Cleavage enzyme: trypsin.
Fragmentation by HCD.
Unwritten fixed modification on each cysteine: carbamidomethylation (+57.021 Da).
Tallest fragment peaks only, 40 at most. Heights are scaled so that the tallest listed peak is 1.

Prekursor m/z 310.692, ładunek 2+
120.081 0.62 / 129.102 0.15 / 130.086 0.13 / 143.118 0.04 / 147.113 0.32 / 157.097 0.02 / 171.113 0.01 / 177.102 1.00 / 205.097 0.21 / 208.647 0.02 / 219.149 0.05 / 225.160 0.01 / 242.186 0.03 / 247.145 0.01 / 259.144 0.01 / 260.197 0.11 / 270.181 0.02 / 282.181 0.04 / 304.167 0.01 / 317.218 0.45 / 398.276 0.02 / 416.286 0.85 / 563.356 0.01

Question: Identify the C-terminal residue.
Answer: Lysine, written K.

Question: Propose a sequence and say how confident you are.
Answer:
  GFVGLK | high

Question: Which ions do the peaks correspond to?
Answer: 120.08 imm. F, 129.10 y1-H2O, 130.09 y1-NH3, 143.12 int(GL-CO), 147.11 y1, 157.10 int(VG), 171.11 int(GL), 177.10 a2, 205.10 b2, 208.65 y4++, 219.15 int(FV-CO), 242.19 y2-H2O, 247.15 int(FV), 260.20 y2, 270.18 int(VGL), 282.18 y5++, 304.17 b3, 317.22 y3, 398.28 y4-H2O, 416.29 y4, 563.36 y5

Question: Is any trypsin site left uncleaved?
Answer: Count: 0.